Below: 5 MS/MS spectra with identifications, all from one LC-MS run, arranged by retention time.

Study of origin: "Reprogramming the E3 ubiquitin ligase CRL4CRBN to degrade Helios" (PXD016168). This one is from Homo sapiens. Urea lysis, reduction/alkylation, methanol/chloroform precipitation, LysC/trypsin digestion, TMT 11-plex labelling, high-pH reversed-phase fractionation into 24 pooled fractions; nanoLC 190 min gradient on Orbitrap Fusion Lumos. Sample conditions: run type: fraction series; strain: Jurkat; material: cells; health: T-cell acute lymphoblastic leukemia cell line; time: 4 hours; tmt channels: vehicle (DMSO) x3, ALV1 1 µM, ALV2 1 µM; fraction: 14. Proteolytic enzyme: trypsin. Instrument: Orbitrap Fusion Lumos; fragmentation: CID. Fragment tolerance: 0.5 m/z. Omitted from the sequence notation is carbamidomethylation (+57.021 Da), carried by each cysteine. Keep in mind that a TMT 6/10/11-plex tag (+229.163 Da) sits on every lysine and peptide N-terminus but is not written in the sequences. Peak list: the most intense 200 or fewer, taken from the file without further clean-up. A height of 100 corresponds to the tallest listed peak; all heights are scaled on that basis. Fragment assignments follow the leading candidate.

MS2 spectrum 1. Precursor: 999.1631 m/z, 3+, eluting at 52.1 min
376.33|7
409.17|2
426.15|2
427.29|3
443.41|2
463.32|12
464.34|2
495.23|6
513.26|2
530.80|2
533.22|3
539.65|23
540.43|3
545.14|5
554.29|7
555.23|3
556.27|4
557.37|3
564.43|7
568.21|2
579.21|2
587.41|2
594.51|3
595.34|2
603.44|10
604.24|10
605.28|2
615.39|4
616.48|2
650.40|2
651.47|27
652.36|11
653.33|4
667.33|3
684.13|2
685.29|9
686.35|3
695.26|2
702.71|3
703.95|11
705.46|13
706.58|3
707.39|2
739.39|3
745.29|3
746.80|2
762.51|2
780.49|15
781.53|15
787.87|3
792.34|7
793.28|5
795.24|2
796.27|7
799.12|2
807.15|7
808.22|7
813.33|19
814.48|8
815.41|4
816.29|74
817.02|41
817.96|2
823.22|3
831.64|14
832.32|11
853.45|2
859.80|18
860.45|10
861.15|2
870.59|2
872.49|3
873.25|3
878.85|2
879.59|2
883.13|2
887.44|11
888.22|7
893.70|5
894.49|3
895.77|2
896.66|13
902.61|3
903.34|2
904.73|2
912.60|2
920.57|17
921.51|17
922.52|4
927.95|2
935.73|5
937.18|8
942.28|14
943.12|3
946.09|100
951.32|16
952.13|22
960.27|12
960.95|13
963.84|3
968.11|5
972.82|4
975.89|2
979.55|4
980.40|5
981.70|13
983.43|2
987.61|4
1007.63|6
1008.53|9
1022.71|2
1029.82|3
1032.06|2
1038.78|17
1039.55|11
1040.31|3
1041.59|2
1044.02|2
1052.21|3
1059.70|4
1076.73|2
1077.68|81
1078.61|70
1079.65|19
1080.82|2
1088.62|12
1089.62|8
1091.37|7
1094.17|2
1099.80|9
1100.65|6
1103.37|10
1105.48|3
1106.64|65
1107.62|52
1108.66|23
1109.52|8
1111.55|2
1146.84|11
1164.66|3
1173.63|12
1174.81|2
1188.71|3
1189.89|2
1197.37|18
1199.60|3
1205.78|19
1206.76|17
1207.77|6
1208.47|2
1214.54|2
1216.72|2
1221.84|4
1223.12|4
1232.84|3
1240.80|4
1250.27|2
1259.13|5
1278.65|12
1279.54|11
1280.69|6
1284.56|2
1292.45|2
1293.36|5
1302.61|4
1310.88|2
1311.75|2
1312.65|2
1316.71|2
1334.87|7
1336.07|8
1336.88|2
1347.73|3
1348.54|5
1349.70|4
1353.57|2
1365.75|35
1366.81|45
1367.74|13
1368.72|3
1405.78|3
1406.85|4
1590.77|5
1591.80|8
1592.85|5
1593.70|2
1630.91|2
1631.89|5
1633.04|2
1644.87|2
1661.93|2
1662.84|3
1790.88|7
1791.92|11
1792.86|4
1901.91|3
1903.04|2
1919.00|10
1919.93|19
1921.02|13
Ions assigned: 376.33 -> y1 +K, 463.32 -> y2 +S, 564.43 -> y3 +T, 651.47 -> y4 +S, 780.49 -> y5 +E, 893.70 -> y6 +L, 1077.68 -> y8 +PS, 539.65 -> y8^2+, 1205.78 -> y9 +Q, 603.44 -> y9^2+, 1334.87 -> y10 +E, 1405.78 -> y11 +A, 1630.91 -> y13 +PQ, 816.29 -> y13^2+, 859.80 -> y14^2+ +S, 1038.78 -> y18^2+, 705.46 -> b5, 920.57 -> b7 +SQ, 1007.63 -> b8 +S, 1106.64 -> b9 +V, 1278.65 -> b11 +N(+0.98)G, 1365.75 -> b12 +S, 1590.77 -> b14 +PQ, 1661.93 -> b15 +A, 831.64 -> b15^2+, 1790.88 -> b16 +E, 1919.00 -> b17 +Q, 960.27 -> b17^2+, 1008.53 -> b18^2+ +P, 1059.70 -> y8-H2O, 1088.62 -> b9-H2O, 1347.73 -> b12-H2O, 1099.80 -> b20-H2O^2+, 464.34 -> y2 isotope, 652.36 -> y4 isotope, 706.58 -> b5 isotope, 1078.61 -> y8 isotope, 1107.62 -> b9 isotope, 1206.76 -> y9 isotope, 1279.54 -> b11 isotope
Top candidate: DTSATSQSVN(+0.98)GSPQAEQPSLESTSK, 90%
PTMs: deamidation on N10 | Precursor mass error: +0.1 ppm | Explained intensity: 42%

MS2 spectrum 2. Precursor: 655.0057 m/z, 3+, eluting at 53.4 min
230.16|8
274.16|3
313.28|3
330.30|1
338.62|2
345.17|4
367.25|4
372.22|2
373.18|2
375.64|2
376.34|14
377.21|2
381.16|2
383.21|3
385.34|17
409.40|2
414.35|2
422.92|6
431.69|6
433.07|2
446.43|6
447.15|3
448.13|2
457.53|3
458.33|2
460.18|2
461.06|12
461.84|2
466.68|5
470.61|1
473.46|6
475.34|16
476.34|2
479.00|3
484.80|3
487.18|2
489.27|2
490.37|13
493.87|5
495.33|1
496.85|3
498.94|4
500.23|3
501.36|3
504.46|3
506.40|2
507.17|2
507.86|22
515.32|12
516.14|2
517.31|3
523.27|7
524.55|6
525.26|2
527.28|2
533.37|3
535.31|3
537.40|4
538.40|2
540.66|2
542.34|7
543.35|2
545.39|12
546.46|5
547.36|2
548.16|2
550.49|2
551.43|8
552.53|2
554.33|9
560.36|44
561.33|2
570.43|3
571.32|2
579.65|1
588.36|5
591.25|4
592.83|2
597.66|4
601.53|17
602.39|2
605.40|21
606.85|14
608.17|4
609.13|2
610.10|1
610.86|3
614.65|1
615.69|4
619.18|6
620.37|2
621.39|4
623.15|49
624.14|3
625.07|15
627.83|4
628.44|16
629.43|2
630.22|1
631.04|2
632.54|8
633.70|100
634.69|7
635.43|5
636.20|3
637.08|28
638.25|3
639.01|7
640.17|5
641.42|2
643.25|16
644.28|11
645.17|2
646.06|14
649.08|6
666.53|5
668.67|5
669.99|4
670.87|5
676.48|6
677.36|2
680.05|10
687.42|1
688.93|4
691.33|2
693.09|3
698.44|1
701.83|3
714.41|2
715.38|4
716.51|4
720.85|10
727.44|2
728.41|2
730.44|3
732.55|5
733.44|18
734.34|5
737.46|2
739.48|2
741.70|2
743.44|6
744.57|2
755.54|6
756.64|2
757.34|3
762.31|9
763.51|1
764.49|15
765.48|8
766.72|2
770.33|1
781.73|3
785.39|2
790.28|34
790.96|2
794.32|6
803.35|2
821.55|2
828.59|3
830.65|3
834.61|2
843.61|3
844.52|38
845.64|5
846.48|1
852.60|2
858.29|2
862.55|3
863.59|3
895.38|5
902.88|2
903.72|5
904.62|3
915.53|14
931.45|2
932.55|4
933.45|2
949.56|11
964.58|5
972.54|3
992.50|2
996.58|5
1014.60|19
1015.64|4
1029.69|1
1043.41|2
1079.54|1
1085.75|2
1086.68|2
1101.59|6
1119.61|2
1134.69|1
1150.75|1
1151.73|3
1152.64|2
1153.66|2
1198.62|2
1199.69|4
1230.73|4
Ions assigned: 376.34 -> y1 +K, 490.37 -> y2 +N, 605.40 -> y3 +D, 676.48 -> y4 +A, 733.44 -> y5 +G, 862.55 -> y6 +E, 949.56 -> y7 +S, 475.34 -> y7^2+, 515.32 -> b3 +GEV, 628.44 -> b4 +L, 743.44 -> b5 +D, 915.53 -> b7 +N(+0.98)G, 1014.60 -> b8 +V, 507.86 -> b8^2+, 1101.59 -> b9 +S, 551.43 -> b9^2+, 1230.73 -> b10 +E, 680.05 -> b12^2+ +GA, 844.52 -> y6-H2O, 606.85 -> b10-H2O^2+, 377.21 -> y1 isotope, 516.14 -> b3 isotope, 629.43 -> b4 isotope, 677.36 -> y4 isotope, 734.34 -> y5 isotope, 744.57 -> b5 isotope, 845.64 -> y6-H2O isotope, 1015.64 -> b8 isotope
Top candidate: GEVLDN(+0.98)GVSEGADNK, 98%
PTMs: deamidation on N6 | Precursor mass error: +0.3 ppm | Explained intensity: 25%

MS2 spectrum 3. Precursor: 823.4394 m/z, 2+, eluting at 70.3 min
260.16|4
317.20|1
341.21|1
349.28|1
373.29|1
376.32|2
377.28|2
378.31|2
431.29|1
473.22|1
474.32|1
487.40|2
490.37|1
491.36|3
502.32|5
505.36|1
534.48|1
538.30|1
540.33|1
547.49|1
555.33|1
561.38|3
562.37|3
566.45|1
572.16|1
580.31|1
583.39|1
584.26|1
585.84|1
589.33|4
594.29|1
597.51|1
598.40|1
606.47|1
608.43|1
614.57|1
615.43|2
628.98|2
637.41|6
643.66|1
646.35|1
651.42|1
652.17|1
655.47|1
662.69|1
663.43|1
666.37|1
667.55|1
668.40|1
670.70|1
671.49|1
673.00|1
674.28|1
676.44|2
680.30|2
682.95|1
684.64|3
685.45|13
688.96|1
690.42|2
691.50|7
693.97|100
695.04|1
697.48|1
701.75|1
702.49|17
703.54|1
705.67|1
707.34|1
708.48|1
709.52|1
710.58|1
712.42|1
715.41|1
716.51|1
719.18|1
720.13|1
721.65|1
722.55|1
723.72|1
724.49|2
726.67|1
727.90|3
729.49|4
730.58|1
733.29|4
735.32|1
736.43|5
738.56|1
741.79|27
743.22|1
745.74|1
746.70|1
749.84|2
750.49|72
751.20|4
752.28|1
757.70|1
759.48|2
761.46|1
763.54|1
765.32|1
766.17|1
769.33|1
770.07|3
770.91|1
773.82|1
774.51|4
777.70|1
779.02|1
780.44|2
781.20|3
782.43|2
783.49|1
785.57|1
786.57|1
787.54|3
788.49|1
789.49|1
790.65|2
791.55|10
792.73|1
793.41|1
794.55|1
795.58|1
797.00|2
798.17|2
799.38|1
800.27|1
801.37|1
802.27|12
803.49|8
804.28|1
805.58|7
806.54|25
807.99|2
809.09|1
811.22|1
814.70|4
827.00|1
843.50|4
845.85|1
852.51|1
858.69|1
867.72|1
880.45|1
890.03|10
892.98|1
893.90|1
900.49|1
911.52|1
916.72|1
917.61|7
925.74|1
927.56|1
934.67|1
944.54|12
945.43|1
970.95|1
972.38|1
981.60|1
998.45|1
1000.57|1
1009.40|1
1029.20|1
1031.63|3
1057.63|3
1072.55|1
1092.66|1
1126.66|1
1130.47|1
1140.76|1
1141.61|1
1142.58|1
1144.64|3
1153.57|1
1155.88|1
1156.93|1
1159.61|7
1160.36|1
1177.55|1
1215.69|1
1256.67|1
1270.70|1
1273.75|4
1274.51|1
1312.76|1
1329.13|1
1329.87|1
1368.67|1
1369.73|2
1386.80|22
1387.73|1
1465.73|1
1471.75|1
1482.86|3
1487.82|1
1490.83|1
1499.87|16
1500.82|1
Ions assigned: 260.16 -> y2 +IQ, 729.49 -> y6, 843.50 -> y7 +N, 944.54 -> y8 +T, 1057.63 -> y9 +L, 1144.64 -> y10 +S, 502.32 -> b3 +SNA, 589.33 -> b4 +S, 702.49 -> b5 +L, 803.49 -> b6 +T, 917.61 -> b7 +N, 1031.63 -> b8 +N, 1159.61 -> b9 +Q, 1273.75 -> b10 +N, 1386.80 -> b11 +L, 1499.87 -> b12 +I, 685.45 -> b5-NH3, 1369.73 -> b11-NH3, 1482.86 -> b12-NH3, 561.38 -> a4, 814.70 -> p-H2O^2+, 703.54 -> b5 isotope, 730.58 -> y6 isotope, 945.43 -> y8 isotope, 1387.73 -> b11 isotope, 1500.82 -> b12 isotope
Top candidate: SNASLTNNQNLIQ, 99%
PTMs: only the fixed ones | Precursor mass error: +0.5 ppm | Explained intensity: 26% | Peptide ends: one end was not made by the enzyme

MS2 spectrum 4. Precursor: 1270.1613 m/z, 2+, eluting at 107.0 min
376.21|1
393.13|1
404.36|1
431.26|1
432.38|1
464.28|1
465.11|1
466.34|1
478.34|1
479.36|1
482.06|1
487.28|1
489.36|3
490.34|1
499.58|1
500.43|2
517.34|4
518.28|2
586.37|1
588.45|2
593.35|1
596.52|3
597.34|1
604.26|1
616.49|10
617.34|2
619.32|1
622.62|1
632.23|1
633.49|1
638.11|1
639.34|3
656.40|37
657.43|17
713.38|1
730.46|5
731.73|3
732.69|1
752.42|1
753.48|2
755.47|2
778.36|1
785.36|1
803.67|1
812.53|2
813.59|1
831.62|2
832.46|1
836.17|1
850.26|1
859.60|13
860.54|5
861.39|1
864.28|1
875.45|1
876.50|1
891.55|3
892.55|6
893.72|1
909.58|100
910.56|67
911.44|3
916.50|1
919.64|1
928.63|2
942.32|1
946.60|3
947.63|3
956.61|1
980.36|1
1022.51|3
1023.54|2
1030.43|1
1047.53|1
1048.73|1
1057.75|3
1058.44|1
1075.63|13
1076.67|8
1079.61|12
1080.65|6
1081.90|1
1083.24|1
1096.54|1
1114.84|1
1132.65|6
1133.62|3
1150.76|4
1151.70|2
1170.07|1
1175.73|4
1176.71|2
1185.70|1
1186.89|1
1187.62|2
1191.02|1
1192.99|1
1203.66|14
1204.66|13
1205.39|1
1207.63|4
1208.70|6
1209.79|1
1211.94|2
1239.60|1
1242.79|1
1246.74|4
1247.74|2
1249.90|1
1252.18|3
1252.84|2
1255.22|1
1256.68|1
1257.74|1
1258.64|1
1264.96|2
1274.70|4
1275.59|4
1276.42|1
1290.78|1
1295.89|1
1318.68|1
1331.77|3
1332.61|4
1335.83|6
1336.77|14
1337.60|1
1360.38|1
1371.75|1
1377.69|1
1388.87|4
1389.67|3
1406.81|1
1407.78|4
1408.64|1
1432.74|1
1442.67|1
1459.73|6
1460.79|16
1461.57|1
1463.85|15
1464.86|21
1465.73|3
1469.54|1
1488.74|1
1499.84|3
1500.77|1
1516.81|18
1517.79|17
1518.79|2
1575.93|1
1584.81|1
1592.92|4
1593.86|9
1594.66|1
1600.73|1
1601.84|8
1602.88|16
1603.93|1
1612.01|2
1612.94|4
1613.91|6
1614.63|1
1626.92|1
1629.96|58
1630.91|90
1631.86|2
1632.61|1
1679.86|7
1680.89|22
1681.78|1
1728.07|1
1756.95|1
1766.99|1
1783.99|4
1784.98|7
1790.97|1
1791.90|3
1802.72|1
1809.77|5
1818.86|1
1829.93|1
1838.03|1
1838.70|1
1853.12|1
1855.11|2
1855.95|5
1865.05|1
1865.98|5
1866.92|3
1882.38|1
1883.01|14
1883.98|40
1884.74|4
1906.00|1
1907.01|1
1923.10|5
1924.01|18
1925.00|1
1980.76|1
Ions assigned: 656.40 -> y8, 812.53 -> y10 +GV, 909.58 -> y11 +P, 1022.51 -> y12 +I, 1079.61 -> y13 +G, 1150.76 -> y14 +A, 1207.63 -> y15 +G, 1335.83 -> y17 +AG, 1463.85 -> y19 +GA, 1592.92 -> y20 +E, 1679.86 -> y21 +S, 1923.10 -> y23 +NE, 517.34 -> b3 +SSL, 616.49 -> b4 +V, 730.46 -> b5 +N, 859.60 -> b6 +E, 946.60 -> b7 +S, 1075.63 -> b8 +E, 1132.65 -> b9 +G, 1203.66 -> b10 +A, 1274.70 -> b11 +A, 1331.77 -> b12 +G, 1459.73 -> b14 +GA, 1516.81 -> b15 +G, 1629.96 -> b16 +I, 1783.99 -> b18 +PG, 1883.01 -> b19 +V, 639.34 -> y8-NH3, 891.55 -> y11-H2O, 892.55 -> y11-NH3, 1791.90 -> y22-NH3, 1057.75 -> b8-H2O, 1499.84 -> b15-NH3, 1612.01 -> b16-H2O, 1612.94 -> b16-NH3, 1865.98 -> b19-NH3, 489.36 -> a3, 1175.73 -> a10, 1855.11 -> a19, 518.28 -> b3 isotope, 617.34 -> b4 isotope, 657.43 -> y8 isotope, 813.59 -> y10 isotope, 860.54 -> b6 isotope, 893.72 -> y11-NH3 isotope, 910.56 -> y11 isotope, 1023.54 -> y12 isotope, 1076.67 -> b8 isotope, 1080.65 -> y13 isotope, 1151.70 -> y14 isotope, 1204.66 -> b10 isotope, 1275.59 -> b11 isotope, 1332.61 -> b12 isotope, 1500.77 -> b15-NH3 isotope, 1517.79 -> b15 isotope, 1866.92 -> b19-NH3 isotope
Top candidate: SSLVNESEGAAGGAGIPGVPGAGAGAR as its M+1 isotope, 99%
PTMs: only the fixed ones | Explained intensity: 57%

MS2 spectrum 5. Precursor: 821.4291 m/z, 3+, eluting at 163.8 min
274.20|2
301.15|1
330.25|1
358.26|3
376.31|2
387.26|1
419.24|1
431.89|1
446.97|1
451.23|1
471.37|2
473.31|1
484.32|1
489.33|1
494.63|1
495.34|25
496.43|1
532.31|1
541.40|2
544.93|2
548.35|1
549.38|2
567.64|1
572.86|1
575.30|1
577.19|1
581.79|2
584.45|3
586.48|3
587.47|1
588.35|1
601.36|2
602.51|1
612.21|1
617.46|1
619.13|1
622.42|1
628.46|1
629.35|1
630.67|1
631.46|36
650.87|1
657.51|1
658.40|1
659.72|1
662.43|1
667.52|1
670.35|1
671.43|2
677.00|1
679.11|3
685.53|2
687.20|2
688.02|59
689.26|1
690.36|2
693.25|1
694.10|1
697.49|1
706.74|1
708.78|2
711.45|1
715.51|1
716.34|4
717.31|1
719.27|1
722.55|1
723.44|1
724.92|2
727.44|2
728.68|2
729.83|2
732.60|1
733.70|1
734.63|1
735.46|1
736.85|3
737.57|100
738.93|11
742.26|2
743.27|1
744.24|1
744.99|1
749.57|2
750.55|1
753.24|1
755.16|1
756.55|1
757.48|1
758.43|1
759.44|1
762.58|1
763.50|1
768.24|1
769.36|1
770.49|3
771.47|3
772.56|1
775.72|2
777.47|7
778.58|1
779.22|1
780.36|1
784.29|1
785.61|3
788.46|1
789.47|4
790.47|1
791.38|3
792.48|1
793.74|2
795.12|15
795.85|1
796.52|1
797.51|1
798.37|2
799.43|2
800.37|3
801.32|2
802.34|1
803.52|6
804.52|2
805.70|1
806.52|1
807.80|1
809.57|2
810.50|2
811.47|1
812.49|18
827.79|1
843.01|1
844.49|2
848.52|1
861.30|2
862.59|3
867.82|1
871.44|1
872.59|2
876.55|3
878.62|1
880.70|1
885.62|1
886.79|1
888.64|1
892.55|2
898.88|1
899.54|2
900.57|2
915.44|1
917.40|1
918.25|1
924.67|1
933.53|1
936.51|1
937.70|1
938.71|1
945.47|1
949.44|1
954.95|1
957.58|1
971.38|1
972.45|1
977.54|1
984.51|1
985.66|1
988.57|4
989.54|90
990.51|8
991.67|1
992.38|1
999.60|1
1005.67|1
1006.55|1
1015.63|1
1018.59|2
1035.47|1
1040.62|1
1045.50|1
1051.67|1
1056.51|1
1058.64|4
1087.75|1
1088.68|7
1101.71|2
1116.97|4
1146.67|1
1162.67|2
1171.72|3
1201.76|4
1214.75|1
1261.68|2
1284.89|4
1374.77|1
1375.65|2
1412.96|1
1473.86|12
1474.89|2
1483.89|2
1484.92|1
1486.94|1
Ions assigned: 274.20 -> y2 +VR, 795.12 -> y7, 892.55 -> y8 +P, 989.54 -> y9 +P, 495.34 -> y9^2+, 544.93 -> y10^2+ +V, 1201.76 -> y11 +L, 586.48 -> b4, 749.57 -> b5 +Y, 862.59 -> b6 +I, 1162.67 -> b9 +DGQ, 631.46 -> b10^2+ +V, 688.02 -> b11^2+ +L, 1473.86 -> b12 +V, 737.57 -> b12^2+, 679.11 -> b11-H2O^2+, 750.55 -> b5 isotope, 990.51 -> y9 isotope, 1474.89 -> b12 isotope
Top candidate: GEVAYIDGQVLVPPGYGQ(+0.98)DVR, 95%
PTMs: deamidation on Q18 | Precursor mass error: -1.5 ppm | Explained intensity: 56%